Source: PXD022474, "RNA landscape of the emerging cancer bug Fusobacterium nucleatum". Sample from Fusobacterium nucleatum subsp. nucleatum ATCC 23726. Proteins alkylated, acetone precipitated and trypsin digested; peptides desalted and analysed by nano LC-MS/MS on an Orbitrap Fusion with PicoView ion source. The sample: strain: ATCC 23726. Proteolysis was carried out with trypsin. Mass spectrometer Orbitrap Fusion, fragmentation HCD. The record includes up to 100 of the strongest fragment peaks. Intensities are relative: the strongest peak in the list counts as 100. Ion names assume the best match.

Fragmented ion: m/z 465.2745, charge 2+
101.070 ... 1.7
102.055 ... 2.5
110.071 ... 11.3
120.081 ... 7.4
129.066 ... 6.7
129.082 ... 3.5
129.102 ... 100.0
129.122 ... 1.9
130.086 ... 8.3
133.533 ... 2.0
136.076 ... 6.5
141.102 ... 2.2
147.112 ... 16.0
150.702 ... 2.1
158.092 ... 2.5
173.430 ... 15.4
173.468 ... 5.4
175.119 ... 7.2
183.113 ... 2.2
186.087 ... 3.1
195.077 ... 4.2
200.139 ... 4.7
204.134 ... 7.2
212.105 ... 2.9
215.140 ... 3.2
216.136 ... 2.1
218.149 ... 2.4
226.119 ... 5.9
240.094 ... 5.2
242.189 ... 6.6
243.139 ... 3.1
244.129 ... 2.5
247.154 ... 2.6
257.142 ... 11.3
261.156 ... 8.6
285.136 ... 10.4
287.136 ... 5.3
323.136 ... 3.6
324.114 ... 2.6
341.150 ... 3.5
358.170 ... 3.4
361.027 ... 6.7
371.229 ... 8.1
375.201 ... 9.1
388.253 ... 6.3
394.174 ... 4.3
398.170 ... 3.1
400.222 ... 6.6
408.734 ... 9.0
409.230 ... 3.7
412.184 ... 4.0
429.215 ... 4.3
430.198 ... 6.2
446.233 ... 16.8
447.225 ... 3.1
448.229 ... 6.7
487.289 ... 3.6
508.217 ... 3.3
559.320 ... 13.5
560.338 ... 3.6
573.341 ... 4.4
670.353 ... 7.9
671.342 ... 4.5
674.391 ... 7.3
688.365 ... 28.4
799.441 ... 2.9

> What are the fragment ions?
ion	m/z
immonium E	102.055
y(1)-H2O	129.102
y(1)-NH3	130.086
y(1)	147.112
b(2)	242.189
y(2)-NH3	244.129
y(2)	261.156
y(3)-NH3	358.170
b(3)	371.229
y(3)	375.201
y(7)-NH3²⁺	400.222
y(7)²⁺	408.734
y(4)-NH3	429.215
y(4)	446.233
y(5)	559.320
y(6)-H2O	670.353
y(6)-NH3	671.342
y(6)	688.365
y(7)-NH3	799.441

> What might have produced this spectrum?
1. LKEIANNK	very high